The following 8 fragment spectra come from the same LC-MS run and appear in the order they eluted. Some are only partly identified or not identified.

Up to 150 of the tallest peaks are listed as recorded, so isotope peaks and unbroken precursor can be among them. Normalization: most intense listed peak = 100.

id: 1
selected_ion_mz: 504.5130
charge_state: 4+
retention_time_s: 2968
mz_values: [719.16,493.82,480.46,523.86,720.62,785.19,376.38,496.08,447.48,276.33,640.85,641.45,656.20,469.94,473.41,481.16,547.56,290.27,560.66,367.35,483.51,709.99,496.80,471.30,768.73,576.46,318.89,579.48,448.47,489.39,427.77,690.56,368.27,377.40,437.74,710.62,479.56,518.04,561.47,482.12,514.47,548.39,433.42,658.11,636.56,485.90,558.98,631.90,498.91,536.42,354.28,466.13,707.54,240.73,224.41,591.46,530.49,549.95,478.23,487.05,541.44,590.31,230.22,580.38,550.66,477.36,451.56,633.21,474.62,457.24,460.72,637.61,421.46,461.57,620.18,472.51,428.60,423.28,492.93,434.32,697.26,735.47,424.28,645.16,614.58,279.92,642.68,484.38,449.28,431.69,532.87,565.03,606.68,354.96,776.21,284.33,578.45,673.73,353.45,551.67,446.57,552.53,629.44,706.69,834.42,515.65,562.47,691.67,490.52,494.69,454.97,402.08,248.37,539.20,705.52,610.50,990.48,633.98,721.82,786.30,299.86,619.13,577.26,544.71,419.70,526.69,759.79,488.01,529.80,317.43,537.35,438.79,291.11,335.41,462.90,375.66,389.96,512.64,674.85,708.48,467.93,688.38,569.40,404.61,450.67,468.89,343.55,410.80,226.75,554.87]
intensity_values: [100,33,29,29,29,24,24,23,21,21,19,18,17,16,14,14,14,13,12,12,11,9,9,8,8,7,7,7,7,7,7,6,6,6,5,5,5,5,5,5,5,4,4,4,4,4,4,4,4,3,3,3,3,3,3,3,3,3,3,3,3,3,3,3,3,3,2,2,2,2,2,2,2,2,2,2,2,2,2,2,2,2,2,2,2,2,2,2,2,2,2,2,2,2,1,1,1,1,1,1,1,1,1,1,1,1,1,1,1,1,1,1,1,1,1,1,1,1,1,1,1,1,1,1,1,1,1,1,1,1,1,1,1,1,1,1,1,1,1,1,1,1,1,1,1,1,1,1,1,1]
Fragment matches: 376.38 [y1]; 447.48 [y2]; 576.46 [y3]; 640.85 [y8²⁺]; 690.56 [y9²⁺]; 719.16 [y10²⁺]; 768.73 [y11²⁺]; 367.35 [b1]; 480.46 [b2]; 579.48 [b3]; 290.27 [b3²⁺]; 636.56 [b4]; 656.20 [b9²⁺]; 720.62 [b10²⁺]; 785.19 [b11²⁺]; 709.99 [y10-H2O²⁺]; 377.40 [y1 iso1]; 637.61 [b4 iso1]
Best candidate: (tmt)-HLVGVC(cam)YTEEEAK(tmt) plus a sodium ion in place of a proton (+21.982 Da), site not determined
Probability: 0.90
Species: Mus musculus

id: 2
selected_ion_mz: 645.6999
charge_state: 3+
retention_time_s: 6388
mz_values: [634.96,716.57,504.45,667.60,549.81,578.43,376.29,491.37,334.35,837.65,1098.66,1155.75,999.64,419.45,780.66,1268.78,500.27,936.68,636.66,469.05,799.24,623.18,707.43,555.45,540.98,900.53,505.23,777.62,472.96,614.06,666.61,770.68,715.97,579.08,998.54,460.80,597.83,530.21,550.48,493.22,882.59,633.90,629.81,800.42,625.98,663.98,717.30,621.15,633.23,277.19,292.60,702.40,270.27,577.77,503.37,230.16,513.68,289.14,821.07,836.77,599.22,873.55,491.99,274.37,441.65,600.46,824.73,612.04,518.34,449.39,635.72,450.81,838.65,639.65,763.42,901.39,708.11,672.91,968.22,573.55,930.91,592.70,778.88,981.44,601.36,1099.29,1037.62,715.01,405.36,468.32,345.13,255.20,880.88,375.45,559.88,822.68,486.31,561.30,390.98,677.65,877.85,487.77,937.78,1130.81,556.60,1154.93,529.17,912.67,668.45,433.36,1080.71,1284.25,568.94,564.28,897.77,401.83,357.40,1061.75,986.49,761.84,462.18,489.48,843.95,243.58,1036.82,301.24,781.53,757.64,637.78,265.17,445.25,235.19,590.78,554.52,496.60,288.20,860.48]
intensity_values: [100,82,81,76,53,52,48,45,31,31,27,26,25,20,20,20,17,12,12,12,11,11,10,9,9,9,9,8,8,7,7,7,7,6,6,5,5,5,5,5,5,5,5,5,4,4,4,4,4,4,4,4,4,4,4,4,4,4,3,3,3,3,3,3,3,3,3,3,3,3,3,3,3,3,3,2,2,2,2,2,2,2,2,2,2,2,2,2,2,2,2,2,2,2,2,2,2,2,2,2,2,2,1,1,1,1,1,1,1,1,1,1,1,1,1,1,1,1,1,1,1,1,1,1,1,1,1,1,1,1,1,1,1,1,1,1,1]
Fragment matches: 376.29 [y1]; 504.45 [y2]; 667.60 [y3]; 334.35 [y3²⁺]; 837.65 [y5]; 419.45 [y5²⁺]; 936.68 [y6]; 469.05 [y6²⁺]; 555.45 [b3]; 900.53 [b6]; 450.81 [b6²⁺]; 999.64 [b7]; 500.27 [b7²⁺]; 1098.66 [b8]; 549.81 [b8²⁺]; 1155.75 [b9]; 578.43 [b9²⁺]; 1268.78 [b10]; 634.96 [b10²⁺]; 716.57 [b11²⁺]; 882.59 [b6-H2O]; 491.37 [b7-H2O²⁺]; 540.98 [b8-H2O²⁺]; 707.43 [b11-H2O²⁺]; 780.66 [y4 or b12²⁺]; 556.60 [b3 iso1]; 668.45 [y3 iso1]; 838.65 [y5 iso1]; 901.39 [b6 iso1]; 937.78 [y6 iso1]
Best candidate: (tmt)-DPLN(deam)ETVVGLYQK(tmt)
Probability: 0.95
Mass error: +0.6 ppm | Explained intensity: 72% | Order not fixed by the main ion series: D1-L3, N4-T6

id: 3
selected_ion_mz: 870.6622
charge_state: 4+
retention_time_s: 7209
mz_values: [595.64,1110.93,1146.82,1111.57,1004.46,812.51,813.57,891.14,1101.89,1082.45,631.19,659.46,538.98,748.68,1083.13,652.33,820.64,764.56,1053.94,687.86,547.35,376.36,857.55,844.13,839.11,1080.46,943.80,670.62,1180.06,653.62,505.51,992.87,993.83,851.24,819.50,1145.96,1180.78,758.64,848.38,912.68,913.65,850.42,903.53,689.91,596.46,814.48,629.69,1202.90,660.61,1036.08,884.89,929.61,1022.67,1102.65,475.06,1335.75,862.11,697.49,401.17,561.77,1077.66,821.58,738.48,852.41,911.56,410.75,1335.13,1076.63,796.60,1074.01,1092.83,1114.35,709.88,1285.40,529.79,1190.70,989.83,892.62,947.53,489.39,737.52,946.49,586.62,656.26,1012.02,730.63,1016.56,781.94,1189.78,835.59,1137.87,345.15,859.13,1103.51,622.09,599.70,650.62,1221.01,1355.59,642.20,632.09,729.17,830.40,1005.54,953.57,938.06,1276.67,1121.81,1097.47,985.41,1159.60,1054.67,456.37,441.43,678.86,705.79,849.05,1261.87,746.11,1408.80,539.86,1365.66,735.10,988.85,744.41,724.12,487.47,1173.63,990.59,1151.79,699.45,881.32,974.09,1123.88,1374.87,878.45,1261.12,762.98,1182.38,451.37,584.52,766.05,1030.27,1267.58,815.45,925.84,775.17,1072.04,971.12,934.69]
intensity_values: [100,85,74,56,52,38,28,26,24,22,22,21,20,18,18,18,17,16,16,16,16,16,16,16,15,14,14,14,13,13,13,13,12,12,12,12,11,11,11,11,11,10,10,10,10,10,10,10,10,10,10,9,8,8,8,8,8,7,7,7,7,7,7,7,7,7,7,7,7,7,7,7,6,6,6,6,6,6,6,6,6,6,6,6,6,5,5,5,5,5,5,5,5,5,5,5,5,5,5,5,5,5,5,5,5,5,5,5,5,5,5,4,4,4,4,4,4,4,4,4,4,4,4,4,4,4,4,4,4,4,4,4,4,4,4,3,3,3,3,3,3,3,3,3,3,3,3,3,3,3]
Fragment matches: none
Best candidate: none found

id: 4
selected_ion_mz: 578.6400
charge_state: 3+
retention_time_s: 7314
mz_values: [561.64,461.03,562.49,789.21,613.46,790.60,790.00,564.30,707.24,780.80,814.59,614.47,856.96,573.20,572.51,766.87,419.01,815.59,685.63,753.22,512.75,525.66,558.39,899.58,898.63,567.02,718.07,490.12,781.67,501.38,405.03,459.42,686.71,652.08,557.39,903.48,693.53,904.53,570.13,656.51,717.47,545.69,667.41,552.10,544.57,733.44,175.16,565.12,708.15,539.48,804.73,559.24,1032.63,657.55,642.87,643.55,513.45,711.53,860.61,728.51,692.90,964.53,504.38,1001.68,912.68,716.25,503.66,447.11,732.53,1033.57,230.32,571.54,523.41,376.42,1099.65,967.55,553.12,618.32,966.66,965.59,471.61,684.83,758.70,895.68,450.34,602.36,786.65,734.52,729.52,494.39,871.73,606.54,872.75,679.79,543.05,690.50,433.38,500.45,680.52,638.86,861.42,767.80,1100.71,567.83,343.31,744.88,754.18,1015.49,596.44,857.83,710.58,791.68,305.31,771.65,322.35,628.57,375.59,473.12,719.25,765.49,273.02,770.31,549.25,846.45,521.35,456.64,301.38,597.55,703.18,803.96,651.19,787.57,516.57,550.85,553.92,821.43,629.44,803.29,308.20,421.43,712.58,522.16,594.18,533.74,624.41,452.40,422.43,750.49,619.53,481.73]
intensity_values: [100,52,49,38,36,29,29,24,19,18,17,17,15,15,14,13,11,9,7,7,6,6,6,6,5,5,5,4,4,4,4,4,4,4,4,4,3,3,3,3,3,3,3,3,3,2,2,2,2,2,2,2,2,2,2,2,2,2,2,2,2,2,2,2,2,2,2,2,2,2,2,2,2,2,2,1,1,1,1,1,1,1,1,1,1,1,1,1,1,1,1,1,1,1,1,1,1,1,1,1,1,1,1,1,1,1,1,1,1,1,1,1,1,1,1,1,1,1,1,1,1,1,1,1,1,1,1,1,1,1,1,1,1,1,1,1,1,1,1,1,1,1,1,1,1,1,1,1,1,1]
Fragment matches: 175.16 [y1]; 613.46 [y4]; 461.03 [y7²⁺]; 525.66 [y8²⁺]; 717.47 [y12²⁺]; 459.42 [b3]; 572.51 [b4]; 685.63 [b5]; 814.59 [b6]; 561.64 [b9²⁺]; 707.24 [b11²⁺]; 780.80 [b12²⁺]; 733.44 [y5-NH3]; 614.47 [y4 iso1]; 686.71 [b5 iso1]; 734.52 [y5-NH3 iso1]; 815.59 [b6 iso1]
Best candidate: (tmt)-ATGLIEGLDYQFR, carrying a sodium ion in place of a proton (+21.982 Da) at an undetermined site
Probability: 0.90
Species: Mus musculus

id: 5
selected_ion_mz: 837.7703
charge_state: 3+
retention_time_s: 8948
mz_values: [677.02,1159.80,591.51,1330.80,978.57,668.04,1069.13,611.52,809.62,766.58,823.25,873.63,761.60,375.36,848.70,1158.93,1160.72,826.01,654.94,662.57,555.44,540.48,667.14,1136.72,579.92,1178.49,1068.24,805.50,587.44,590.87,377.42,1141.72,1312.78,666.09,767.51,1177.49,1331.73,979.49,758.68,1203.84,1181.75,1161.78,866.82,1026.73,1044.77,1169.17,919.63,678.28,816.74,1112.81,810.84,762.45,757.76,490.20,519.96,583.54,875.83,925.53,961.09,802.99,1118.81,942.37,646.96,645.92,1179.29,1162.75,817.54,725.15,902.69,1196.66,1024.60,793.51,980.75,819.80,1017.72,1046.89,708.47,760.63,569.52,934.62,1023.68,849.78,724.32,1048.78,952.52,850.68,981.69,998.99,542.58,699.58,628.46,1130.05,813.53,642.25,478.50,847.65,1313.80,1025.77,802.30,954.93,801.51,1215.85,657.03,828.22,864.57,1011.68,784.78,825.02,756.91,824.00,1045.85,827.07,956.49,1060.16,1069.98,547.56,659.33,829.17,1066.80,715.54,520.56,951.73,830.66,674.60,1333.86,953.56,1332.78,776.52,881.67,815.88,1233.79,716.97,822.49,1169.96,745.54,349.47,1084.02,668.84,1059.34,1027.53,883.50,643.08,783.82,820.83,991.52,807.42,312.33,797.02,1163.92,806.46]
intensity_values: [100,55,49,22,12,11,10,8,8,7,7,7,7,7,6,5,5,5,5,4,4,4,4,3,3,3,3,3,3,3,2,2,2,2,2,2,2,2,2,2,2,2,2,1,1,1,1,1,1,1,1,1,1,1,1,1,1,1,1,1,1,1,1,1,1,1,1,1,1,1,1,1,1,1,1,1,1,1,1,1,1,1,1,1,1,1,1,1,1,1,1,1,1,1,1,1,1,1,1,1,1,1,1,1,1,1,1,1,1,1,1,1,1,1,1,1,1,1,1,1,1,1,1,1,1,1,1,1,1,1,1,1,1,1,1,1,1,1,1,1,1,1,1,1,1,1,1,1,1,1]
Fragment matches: 375.36 [y3]; 766.58 [y6]; 978.57 [y8]; 540.48 [y9²⁺]; 1136.72 [y10]; 1330.80 [y12]; 666.09 [y12²⁺]; 1068.24 [y20²⁺]; 377.42 [b1]; 591.51 [b3]; 662.57 [b4]; 761.60 [b5]; 848.70 [b6]; 873.63 [b15²⁺]; 1069.13 [b18²⁺]; 1312.78 [y12-H2O]; 762.45 [b5 iso1]; 849.78 [b6 iso1]; 979.49 [y8 iso1]; 1313.80 [y12-H2O iso1]; 1331.73 [y12 iso1]
Best candidate: (tmt)-FTLAVSPVDPPGTPDYIDVTR and a sodium ion in place of a proton (+21.982 Da), position not fixed by the fragments
Probability: 0.90
Species: Mus musculus

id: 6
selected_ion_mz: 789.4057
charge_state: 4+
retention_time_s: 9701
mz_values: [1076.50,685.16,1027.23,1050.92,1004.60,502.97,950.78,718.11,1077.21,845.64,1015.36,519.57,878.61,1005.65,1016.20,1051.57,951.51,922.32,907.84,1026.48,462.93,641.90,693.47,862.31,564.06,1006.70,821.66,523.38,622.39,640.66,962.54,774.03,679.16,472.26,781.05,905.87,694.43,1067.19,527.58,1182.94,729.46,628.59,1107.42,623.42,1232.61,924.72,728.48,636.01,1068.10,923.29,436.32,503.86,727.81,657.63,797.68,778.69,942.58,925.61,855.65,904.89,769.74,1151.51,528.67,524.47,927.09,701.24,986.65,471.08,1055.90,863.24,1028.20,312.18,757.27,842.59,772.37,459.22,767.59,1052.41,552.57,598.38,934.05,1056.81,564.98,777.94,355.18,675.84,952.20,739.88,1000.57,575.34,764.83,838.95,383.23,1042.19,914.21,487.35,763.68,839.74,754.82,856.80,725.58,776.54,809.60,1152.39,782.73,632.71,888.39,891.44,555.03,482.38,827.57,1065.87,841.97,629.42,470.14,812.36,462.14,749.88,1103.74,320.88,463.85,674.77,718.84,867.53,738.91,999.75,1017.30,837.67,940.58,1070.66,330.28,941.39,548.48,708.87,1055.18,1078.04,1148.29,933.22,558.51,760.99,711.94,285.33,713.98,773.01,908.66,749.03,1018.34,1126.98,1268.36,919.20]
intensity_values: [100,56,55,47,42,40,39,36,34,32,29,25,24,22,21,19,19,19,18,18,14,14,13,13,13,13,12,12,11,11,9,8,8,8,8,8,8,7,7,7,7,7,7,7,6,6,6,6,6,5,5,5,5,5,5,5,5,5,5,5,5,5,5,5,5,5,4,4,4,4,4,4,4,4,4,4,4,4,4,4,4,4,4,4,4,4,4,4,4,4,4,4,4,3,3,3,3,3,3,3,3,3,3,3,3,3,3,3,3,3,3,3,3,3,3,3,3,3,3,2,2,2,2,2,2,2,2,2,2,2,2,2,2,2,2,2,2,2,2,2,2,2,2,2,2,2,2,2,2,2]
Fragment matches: 436.32 [y3]; 523.38 [y4]; 622.39 [y5]; 693.47 [y6]; 1004.60 [y9]; 502.97 [y9²⁺]; 1103.74 [y10]; 1232.61 [y11]; 922.32 [y16²⁺]; 950.78 [y17²⁺]; 1015.36 [y18²⁺]; 1050.92 [y19²⁺]; 527.58 [b3]; 640.66 [b4]; 855.65 [b6]; 564.06 [b9²⁺]; 862.31 [b14²⁺]; 1026.48 [b17²⁺]; 1076.50 [b18²⁺]; 524.47 [y4 iso1]; 694.43 [y6 iso1]; 856.80 [b6 iso1]; 1005.65 [y9 iso1]
Best candidate: (tmt)-ALLLSQSLAEGC(cam)VESLEVPDVAVSNM(ox)R, carrying a sodium ion in place of a proton (+21.982 Da) at an undetermined site
Probability: 0.90
Species: Mus musculus

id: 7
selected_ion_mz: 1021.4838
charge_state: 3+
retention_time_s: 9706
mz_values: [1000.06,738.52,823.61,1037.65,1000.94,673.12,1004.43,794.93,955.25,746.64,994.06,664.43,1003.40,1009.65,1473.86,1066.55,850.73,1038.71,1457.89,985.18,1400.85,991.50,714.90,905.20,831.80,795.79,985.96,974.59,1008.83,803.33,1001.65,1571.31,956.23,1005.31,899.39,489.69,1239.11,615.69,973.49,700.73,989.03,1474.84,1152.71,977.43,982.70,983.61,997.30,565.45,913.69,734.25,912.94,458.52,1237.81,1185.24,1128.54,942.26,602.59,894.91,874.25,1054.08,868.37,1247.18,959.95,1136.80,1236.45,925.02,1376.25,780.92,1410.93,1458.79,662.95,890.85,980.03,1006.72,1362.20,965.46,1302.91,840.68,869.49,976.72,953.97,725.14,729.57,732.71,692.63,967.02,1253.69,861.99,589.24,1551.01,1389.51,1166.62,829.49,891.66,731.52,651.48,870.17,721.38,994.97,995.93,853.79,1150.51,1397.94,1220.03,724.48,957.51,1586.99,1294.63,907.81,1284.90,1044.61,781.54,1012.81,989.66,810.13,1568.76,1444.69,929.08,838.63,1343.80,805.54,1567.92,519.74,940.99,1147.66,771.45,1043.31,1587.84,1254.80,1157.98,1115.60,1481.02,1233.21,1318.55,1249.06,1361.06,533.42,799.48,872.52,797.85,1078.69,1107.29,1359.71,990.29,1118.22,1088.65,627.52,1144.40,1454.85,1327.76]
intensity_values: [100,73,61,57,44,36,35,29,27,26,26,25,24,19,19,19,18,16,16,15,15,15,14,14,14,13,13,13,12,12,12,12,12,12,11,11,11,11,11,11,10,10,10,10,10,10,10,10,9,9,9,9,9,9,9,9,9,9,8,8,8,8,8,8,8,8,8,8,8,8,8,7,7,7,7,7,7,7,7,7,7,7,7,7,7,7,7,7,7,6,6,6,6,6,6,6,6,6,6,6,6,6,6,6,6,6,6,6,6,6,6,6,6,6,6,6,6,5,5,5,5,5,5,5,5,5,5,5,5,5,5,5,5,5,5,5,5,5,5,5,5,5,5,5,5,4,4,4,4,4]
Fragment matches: 1037.65 [y8]; 1152.71 [y9]; 1253.69 [y10]; 1473.86 [y12]; 731.52 [b4]; 868.37 [b5]; 565.45 [b7²⁺]; 673.12 [b9²⁺]; 738.52 [b10²⁺]; 794.93 [b11²⁺]; 823.61 [b12²⁺]; 905.20 [b13²⁺]; 1004.43 [b15-H2O²⁺ or b15-NH3²⁺]; 1038.71 [y8 iso1]; 1254.80 [y10 iso1]; 1474.84 [y12 iso1]
Best candidate: (tmt)-LDWSHNFTNMLGYTDPQFTELM(ox)R as its M+1 isotope
Probability: 0.90
Explained intensity: 24% | Order not fixed by the main ion series: L1-S4, N6-F7, T8-N9, P16-R23

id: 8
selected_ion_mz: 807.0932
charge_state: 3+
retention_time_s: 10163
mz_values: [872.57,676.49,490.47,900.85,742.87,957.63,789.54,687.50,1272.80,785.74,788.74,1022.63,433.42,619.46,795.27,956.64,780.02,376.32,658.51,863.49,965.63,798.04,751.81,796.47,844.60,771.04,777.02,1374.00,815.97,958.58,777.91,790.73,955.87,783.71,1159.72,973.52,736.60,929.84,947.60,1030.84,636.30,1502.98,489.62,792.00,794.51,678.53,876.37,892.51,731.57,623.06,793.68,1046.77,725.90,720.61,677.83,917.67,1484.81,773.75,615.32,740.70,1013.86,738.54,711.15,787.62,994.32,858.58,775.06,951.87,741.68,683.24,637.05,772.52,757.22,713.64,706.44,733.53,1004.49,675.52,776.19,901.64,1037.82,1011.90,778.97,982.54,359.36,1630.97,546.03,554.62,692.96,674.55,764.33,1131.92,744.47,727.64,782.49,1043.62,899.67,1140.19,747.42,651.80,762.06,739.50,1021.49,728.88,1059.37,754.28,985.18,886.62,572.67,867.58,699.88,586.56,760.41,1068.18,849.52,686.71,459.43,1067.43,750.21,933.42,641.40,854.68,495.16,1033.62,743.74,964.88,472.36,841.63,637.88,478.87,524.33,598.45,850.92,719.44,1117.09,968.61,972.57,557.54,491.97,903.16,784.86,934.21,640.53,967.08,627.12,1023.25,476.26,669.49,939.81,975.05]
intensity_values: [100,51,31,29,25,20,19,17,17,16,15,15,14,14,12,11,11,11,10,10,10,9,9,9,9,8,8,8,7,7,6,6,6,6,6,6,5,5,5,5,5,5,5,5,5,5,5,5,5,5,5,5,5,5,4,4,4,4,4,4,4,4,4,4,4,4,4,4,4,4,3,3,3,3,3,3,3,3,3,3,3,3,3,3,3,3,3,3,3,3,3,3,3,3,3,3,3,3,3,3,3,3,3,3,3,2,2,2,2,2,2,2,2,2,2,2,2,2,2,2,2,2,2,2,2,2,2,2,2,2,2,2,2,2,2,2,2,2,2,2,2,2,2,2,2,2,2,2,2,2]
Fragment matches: 376.32 [y1]; 433.42 [y2]; 490.47 [y3]; 619.46 [y4]; 676.49 [y5]; 789.54 [y6]; 1046.77 [y8]; 788.74 [y13²⁺]; 844.60 [b5]; 957.63 [b6]; 1159.72 [b8]; 1272.80 [b9]; 751.81 [b11²⁺]; 1630.97 [b12]; 872.57 [b13²⁺]; 965.63 [b15²⁺]; 1022.63 [b17²⁺]; 658.51 [y5-H2O]; 899.67 [y7-H2O]; 863.49 [b13-H2O²⁺]; 956.64 [b15-H2O²⁺]; 687.50 [b10²⁺ or a4]; 790.73 [y6 iso1]; 958.58 [b6 iso1]
Best candidate: (tmt)-N(deam)LQEEISDLTEQLGEGGK(tmt)
Probability: 0.90
Other contenders: (tmt)-NLQ(deam)EEISDLTEQLGEGGK(tmt) (0.05)
Localization is not certain.
Mass error: +1.9 ppm | Explained intensity: 45% | Species: Mus musculus | Order not fixed by the main ion series: N1-E5, S7-D8

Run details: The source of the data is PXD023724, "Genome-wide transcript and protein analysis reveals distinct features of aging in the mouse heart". This one is from Mus musculus. Experimental condition: strain: Diversity Outbred; material: heart; mixed in run: 10 mice of ages 6, 12 and 18 months, both sexes. The digestion used trypsin. Acquisition: CID on Orbitrap Fusion. Fragment tolerance: 0.5 m/z.